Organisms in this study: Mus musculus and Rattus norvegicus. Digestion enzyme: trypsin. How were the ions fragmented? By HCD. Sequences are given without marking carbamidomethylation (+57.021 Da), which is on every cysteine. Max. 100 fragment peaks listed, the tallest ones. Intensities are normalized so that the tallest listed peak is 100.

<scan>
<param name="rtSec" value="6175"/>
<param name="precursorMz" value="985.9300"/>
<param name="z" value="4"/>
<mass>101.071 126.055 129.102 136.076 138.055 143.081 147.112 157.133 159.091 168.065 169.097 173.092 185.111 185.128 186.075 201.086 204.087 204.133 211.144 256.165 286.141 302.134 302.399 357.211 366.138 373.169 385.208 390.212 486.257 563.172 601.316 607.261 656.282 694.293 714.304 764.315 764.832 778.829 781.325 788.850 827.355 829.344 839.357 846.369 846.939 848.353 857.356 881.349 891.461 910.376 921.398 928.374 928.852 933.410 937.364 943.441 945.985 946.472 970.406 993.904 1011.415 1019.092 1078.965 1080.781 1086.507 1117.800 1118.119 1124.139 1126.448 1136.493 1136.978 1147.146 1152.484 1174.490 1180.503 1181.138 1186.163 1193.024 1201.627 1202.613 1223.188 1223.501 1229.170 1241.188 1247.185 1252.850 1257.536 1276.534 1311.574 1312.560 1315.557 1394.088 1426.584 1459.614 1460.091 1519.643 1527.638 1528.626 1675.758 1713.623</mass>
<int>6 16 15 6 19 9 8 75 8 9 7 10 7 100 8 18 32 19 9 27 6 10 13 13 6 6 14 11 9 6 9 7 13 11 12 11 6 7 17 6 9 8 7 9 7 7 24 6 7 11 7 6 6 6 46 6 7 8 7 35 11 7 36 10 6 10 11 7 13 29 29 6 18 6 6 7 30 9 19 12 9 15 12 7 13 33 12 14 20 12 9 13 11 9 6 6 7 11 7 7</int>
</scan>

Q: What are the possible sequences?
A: LAAETSQGQHMGTDELDGLLCGETN[Deamidated]GKDTESSGCWGK
Posterior probability: 99%

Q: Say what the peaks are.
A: 101.071 [imm. Q], 129.102 [y1-H2O], 143.081 [internal AA], 147.112 [y1], 157.133 [a2], 159.091 [imm. W], 173.092 [internal AE-CO], 185.128 [b2], 201.086 [internal AE], 204.133 [y2], 256.165 [b3], 286.141 [internal LDG], 302.134 [internal AET], 357.211 [a4], 373.169 [internal AAET], 385.208 [b4], 390.212 [y3], 486.257 [b5], 607.261 [y5], 656.282 [y12^2+], 694.293 [y6], 714.304 [b14^2+], 764.315 [y14^2+], 778.829 [b15^2+], 781.325 [y7], 848.353 [y16-H2O^2+], 857.356 [y16^2+], 910.376 [y8], 921.398 [b18^2+], 928.374 [y17-H2O^2+], 928.852 [y17-NH3^2+], 937.364 [y17^2+], 993.904 [y18^2+], 1011.415 [y9], 1019.092 [y28^3+], 1078.965 [y20^2+], 1080.781 [y30^3+], 1126.448 [y10], 1136.493 [y21^2+], 1136.978 [y21^2+ 13C], 1152.484 [y32^3+], 1186.163 [y33^3+], 1193.024 [y22^2+], 1229.170 [y34^3+], 1252.850 [y35^3+], 1257.536 [y23^2+], 1276.534 [y36^3+], 1311.574 [y12], 1312.560 [y12 13C], 1315.557 [b25^2+], 1394.088 [y26^2+], 1426.584 [y13], 1459.614 [y27^2+], 1460.091 [y27^2+ 13C], 1519.643 [y28-NH3^2+], 1527.638 [y14], 1528.626 [y14 13C]

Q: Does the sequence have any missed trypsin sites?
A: Missed cleavages: 1; C-terminal to K27.

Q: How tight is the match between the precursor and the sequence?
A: The calculated m/z is 985.9281, so the error is +1.9 ppm.

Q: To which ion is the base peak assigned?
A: m/z 185.128 represents b2, namely the first 2 residues (LA), charge 1+.

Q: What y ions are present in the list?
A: y1, y2, y3, y5, y6, y7, y8, y9, y10, y12, y13, y14, y16, y17, y18, y20, y21, y22, y23, y26, y27, y28, y30, y32, y33, y34, y35 and y36.